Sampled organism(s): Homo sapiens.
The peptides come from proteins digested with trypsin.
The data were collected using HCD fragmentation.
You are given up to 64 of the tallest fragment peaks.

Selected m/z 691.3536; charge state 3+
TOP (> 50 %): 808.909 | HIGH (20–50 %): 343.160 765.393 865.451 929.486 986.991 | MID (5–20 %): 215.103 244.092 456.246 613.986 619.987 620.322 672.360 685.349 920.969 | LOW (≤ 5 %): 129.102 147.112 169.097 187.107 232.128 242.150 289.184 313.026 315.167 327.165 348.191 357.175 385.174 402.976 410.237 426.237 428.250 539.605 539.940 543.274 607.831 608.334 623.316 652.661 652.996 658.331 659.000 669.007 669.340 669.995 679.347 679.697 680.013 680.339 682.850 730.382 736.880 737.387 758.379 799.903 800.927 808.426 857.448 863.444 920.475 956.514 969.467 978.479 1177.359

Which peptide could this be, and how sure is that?
VDQLSGEQ[+0.9840]EVLRGELEAAK
Reliability: 0.99
Alternative assignments: none close

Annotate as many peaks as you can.
129.102 y1-H2O, 147.112 y1, 187.107 a2, 215.103 b2, 242.150 int. QL, 244.092 int. DQ, 289.184 y3, 315.167 a3, 343.160 b3, 357.175 int. DQL, 428.250 a4, 456.246 b4, 543.274 b5, 607.831 y11(2+), 608.334 y11(2+)+i, 619.987 y17(3+), 620.322 y17(3+)+i, 658.331 y18(3+), 669.340 b12-H2O(2+), 672.360 y12(2+), 685.349 precursor-H2O(3+), 736.880 y13(2+), 737.387 y13(2+)+i, 765.393 y14(2+), 799.903 y15-H2O(2+), 808.909 y15(2+), 865.451 y16(2+), 920.475 y17-H2O(2+), 920.969 y17-NH3(2+), 929.486 y17(2+), 978.479 y18-NH3(2+), 986.991 y18(2+)